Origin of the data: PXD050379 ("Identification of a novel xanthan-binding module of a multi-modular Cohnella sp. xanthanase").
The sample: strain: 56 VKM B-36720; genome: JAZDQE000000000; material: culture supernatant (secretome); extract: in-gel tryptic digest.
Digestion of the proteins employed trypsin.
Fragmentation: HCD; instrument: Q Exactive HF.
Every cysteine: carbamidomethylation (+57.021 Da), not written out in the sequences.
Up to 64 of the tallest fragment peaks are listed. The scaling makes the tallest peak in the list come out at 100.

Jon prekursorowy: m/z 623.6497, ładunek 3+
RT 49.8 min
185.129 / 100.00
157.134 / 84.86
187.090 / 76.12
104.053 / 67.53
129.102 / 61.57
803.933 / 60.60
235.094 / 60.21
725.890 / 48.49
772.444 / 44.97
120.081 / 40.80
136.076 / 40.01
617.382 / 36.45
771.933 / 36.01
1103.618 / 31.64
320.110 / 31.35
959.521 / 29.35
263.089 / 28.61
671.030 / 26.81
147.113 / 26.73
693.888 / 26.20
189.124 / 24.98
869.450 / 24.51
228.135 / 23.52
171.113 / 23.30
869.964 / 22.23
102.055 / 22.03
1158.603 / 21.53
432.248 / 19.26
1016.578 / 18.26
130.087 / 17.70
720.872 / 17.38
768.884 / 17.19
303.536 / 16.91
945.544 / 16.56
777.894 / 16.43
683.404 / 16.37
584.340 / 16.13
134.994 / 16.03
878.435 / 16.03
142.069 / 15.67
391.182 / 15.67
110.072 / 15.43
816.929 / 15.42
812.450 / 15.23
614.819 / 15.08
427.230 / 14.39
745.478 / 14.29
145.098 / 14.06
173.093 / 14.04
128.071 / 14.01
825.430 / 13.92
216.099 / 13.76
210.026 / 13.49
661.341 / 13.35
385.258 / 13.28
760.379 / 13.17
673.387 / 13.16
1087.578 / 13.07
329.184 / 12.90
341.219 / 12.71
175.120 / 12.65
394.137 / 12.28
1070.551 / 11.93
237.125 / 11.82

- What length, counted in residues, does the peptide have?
  A total of 17 residues.

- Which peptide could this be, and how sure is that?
  MMGVSM(ox)LSAAEKPVVFR
Certainty: highly likely
Runners-up: none found

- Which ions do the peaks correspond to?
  [(102.055, "imm(E)"), (104.053, "imm(M)"), (120.081, "imm(F)"), (175.120, "y1"), (235.094, "a2"), (263.089, "b2"), (320.110, "b3"), (329.184, "AEK internal"), (617.382, "y5"), (693.888, "y13-64^2"), (725.890, "y13^2"), (745.478, "y6"), (771.933, "y15-64^2"), (803.933, "y15^2"), (869.450, "y16^2"), (945.544, "y8"), (1016.578, "y9"), (1103.618, "y10")]

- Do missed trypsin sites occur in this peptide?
  Count: 0.